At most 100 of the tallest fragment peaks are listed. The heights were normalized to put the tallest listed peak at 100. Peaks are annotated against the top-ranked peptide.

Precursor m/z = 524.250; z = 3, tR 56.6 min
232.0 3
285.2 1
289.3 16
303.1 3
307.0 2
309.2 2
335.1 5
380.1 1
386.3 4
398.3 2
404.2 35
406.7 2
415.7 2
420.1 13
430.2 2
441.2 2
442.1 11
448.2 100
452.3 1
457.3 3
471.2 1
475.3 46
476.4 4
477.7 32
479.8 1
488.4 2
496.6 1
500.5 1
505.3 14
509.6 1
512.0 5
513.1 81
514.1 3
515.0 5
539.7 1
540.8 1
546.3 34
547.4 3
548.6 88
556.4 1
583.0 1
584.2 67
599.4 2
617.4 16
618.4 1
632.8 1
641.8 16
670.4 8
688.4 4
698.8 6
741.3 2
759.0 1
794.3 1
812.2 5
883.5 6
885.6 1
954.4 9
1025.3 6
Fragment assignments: 289.3 y3; 404.2 y4; 475.3 y5; 546.3 y6; 617.4 y7; 688.4 y8; 415.7 y10^2+; 398.3 b5; 741.3 b10; 954.4 b13; 477.7 b13^2+; 513.1 b14^2+; 548.6 b15^2+; 584.2 b16^2+; 641.8 b17^2+; 698.8 b19^2+; 386.3 y4-H2O; 442.1 b12^2+ or y11-H2O^2+; 670.4 b9 or b18^2+; 476.4 y5 13C; 547.4 y6 13C; 618.4 y7 13C
Interpretation: GPGGESGGAAAAAAAADGGR
Assignment confidence: toss-up
Next best: GPGGDSGAAAAAAAAADGGR - toss-up

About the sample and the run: Species: Trichonephila clavipes. Sample details: material: dragline silk. Proteins were subjected to digestion with trypsin. Data acquired on LTQ Orbitrap. Fragment masses are of low resolution, good to about 0.5 m/z.